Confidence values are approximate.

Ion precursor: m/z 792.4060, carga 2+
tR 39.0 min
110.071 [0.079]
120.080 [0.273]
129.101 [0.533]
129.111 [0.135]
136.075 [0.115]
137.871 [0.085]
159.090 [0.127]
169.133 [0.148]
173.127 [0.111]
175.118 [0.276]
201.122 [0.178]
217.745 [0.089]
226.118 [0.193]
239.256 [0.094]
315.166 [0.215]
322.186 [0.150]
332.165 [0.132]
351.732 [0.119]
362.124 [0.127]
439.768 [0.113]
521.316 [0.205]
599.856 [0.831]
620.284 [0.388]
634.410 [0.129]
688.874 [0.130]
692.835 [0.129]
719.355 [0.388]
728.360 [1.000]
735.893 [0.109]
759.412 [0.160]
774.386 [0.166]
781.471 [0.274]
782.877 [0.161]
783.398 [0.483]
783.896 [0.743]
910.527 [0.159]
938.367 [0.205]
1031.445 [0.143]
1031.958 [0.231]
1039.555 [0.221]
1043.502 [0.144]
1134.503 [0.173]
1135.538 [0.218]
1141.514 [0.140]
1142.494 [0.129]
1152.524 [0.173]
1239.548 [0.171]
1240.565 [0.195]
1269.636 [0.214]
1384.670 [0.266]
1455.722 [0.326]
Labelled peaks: y4 521.316, y5 +L 634.410, y6 +F 781.471, y7 +E 910.527, y8 +E 1039.555, y10 +TE 1269.636, y11 +D 1384.670, y11^2 692.835, y12 +A 1455.722, y12^2 728.360, b3 +KAD 315.166, b12^2 719.355, y1-H2O 129.101, p-H2O^2 783.398, p-NH3^2 783.896, imm. F 120.080
Proposed peptide: KADTEEEFLAFRK
Estimated confidence: 0.99
Modified residues: none; Calculated mass: 1582.7991 Da; Precursor mass error: -1.1 ppm; Explained intensity: 48%; Organism: Homo sapiens; Precursor neutral mass: 1582.797 Da

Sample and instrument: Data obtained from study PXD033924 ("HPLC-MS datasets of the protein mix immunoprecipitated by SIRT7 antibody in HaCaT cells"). Origin (species): Homo sapiens. Recorded for this sample: strain: HaCaT; material: keratinocyte cell lysate; medium: DMEM with 10% fetal bovine serum. Enzyme used for proteolysis: trypsin. Peptides were fragmented with HCD and the spectra were recorded on Orbitrap Fusion.